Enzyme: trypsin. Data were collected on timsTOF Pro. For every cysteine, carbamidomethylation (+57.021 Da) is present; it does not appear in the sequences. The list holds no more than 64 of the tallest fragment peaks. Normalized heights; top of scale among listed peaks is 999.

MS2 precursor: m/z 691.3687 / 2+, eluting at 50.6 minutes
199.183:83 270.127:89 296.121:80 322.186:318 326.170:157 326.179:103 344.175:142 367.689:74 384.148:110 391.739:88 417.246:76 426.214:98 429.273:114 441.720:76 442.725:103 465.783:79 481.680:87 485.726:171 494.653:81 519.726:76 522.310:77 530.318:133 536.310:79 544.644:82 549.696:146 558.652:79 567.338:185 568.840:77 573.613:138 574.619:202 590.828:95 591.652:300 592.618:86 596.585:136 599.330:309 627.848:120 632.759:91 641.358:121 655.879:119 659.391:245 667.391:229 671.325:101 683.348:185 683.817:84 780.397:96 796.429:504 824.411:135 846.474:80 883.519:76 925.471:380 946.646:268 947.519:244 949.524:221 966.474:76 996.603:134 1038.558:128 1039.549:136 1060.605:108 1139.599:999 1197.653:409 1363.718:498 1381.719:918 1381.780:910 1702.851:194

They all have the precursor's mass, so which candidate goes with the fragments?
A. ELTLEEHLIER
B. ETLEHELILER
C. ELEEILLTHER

Answer A: ELTLEEHLIER.

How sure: 99%
Peak annotations:
- b3-H2O, 326.170
- y3, 417.246
- y5, 667.391
- y6, 796.429
- y7, 925.471
- y8, 1038.558
- y9, 1139.599
Looks chimeric with: AIHLTM[Oxidation]PQLTLK (2+), giving b3 322.186, y7 846.474, y8 947.519, y9 1060.605